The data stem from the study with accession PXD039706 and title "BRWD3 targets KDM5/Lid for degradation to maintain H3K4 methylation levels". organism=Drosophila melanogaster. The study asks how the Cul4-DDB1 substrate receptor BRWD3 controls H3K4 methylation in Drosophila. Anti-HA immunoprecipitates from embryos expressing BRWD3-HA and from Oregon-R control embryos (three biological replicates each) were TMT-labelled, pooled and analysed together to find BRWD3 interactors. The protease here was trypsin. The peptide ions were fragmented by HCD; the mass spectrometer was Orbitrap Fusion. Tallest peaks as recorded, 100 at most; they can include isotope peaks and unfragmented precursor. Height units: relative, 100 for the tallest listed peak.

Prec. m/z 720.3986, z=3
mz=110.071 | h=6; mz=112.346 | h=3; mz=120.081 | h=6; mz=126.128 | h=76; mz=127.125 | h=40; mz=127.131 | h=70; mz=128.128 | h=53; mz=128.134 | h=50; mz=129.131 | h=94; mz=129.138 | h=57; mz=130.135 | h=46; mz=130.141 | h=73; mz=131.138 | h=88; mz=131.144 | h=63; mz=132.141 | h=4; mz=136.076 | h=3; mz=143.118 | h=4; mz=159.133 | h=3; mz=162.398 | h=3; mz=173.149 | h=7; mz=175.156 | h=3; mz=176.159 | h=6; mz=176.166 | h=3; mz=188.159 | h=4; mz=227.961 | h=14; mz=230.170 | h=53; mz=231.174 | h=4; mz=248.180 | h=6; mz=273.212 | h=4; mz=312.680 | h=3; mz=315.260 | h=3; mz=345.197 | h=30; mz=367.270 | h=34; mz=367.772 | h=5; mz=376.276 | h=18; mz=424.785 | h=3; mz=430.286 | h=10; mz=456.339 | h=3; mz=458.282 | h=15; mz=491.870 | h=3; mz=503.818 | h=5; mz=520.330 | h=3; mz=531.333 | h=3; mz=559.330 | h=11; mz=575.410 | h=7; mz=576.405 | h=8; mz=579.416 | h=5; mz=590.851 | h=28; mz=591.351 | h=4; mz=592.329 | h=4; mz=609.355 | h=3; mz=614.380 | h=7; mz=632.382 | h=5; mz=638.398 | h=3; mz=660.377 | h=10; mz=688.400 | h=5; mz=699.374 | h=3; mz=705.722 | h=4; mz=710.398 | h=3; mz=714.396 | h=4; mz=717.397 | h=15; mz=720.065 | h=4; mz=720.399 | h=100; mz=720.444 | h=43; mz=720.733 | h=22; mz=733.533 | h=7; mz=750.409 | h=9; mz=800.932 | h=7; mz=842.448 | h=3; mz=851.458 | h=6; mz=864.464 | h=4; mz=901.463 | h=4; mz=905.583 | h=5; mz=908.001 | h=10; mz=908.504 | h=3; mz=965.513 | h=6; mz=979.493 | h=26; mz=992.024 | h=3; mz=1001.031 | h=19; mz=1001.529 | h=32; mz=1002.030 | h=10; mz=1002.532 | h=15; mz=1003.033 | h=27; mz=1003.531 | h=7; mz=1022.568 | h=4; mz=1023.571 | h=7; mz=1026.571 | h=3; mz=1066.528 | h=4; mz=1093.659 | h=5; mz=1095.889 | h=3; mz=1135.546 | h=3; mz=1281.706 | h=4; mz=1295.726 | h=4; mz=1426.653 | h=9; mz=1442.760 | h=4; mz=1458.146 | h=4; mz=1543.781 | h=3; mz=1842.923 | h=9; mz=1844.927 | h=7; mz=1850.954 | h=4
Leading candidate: (+229.16)-DLTTGFDSSTGDK(+229.16)K(+229.16)
Probability correct: 0.99
Monoisotopic mass: 2158.1726 Da | Matched intensity: 77% | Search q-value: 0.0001 | Source protein: AT28824p (Pgm2a, Q86NU8) | Location: 550-563 | Organism: Drosophila melanogaster | Measured neutral mass: 2158.174 Da
Ions assigned: 720.40 is parent+++ | 129.13 is tag reporter | 131.14 is tag reporter | 126.13 is tag reporter | 130.14 is tag reporter | 127.13 is tag reporter | 131.14 is tag reporter | 129.14 is tag reporter | 230.17 is cleaved tag | 128.13 is tag reporter | 128.13 is tag reporter | 130.14 is tag reporter | 127.13 is tag reporter | 367.27 is y2++ | 345.20 is b1 | 590.85 is y7++ | 979.49 is b7 | 720.73 is parent+++ isotope | 376.28 is y1 | 458.28 is b2 | 717.40 is b5 | 559.33 is b3 | 430.29 is a2 | 908.00 is y13++ | 660.38 is b4 | 750.41 is y10++ | 1426.65 is b12 | 800.93 is y11++ | 733.53 is y2 | 120.08 is immonium F | 851.46 is y12++ | 905.58 is y4 | 632.38 is a4 | 1093.66 is y6 | 367.77 is y2++ isotope | 503.82 is y5++ | 864.46 is b6 | 714.40 is parent-H2O+++ | 591.35 is y7++ isotope | 231.17 is cleaved tag isotope | 132.14 is tag reporter isotope | 1295.73 is y8 | 1066.53 is b8 | 1135.55 is b9-H2O | 842.45 is y12-H2O++ | 531.33 is a3 | 424.79 is y3++ | 908.50 is y13++ isotope